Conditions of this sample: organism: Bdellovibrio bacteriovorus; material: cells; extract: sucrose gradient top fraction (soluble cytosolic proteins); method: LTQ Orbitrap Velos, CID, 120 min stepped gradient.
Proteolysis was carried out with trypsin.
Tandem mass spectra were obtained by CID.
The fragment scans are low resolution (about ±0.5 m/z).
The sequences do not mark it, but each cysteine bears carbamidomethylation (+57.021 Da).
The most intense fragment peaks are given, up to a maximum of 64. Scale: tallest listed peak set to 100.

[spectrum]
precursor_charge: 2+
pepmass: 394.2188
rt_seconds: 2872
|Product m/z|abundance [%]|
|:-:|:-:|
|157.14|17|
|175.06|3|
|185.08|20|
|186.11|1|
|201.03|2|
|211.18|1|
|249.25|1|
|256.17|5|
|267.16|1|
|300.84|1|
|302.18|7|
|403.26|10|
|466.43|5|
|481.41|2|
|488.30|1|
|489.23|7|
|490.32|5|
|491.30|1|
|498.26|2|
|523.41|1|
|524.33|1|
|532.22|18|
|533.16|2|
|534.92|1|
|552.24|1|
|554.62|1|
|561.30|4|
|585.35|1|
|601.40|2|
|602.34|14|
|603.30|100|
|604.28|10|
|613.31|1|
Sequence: ALAEIDR, probability 99%
Backbone bonds with an ion: 4 of 6 | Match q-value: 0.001 | Source protein: Uncharacterized protein (Bd1909, Q6MLU5) | Stretches of unproven order: A1-L2, I5-D6
Peak identities:
175.06: y1
403.26: y3
532.22: y4
603.30: y5
302.18: y5 2+
185.08: b2
256.17: b3
157.14: a2
533.16: y4 M+1
604.28: y5 M+1